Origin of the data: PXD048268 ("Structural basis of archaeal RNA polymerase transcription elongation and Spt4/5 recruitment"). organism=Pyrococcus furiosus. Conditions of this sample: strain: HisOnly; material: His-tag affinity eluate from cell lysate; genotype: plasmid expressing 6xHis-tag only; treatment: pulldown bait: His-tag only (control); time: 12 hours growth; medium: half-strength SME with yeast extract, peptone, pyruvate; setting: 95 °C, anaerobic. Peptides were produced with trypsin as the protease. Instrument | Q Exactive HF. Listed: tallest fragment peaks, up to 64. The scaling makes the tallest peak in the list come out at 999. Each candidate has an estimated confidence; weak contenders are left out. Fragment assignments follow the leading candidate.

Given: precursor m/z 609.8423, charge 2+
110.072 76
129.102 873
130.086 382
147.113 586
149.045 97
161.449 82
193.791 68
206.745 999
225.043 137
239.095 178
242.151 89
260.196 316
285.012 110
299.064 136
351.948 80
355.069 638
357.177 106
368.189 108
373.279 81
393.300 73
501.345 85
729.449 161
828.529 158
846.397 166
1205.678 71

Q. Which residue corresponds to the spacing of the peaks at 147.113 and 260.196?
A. That is a gap of 113.083, so it matches leucine or isoleucine (L/I) (residue mass 113.084).

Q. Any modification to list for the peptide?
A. Yes. What should be reported: oxidation on M1.

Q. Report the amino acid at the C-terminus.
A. Lysine (K)

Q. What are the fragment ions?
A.
y_1 +K: 147.113
y_2 +I: 260.196
y_3 +L: 373.279
y_4 +Q: 501.345
y_6 +DL: 729.449
y_7 +V: 828.529
b_7: 846.397
y_1-H2O: 129.102
y_1-NH3: 130.086
int(DLQ): 357.177

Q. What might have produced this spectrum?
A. M(+15.99)DKVDLQLIK, 99%

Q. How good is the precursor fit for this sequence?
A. Expected m/z 609.8418; deviation +0.9 ppm.